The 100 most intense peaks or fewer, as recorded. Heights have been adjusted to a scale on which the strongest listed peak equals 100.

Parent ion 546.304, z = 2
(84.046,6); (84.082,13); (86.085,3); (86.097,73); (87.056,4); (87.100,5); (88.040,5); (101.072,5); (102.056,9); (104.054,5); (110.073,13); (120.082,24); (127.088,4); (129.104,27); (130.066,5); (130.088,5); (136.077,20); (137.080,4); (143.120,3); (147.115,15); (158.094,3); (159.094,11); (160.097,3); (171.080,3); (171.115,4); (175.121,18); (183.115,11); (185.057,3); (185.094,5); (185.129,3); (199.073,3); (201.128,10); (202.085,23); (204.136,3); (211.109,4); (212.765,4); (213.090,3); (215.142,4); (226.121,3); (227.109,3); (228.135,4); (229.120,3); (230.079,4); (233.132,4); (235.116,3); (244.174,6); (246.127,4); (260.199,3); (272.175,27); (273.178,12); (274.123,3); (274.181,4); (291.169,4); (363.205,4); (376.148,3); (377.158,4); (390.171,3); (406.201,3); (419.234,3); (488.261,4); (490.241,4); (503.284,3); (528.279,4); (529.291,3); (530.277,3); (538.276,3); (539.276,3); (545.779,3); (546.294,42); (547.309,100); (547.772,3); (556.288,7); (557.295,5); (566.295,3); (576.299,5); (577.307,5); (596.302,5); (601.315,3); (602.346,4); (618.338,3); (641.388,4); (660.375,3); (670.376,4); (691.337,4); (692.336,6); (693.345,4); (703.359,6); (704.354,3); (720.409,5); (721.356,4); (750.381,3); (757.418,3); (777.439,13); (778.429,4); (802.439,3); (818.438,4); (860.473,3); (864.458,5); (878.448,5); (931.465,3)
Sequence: SNIGGFNAAIK
Probability: 0.70
Close rivals: none of these (confidence 0.30)
Measured neutral mass: 1090.593 Da
What each peak is: 147.12 -> y1, 260.20 -> y2, 720.41 -> y7, 777.44 -> y8, 202.09 -> b2, 129.10 -> y1-H2O, 130.09 -> y1-NH3, 185.06 -> b2-NH3, 84.08 -> immonium K-NH3, 86.10 -> immonium L/I, 87.06 -> immonium N, 120.08 -> immonium F, 87.10 -> immonium L/I isotope

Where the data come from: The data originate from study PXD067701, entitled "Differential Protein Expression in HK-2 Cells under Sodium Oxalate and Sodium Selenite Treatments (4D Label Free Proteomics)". Organism of origin: Homo sapiens. Sample conditions: strain: HK-2; material: cells. The digest was prepared with trypsin. Measured on Q Exactive (HCD).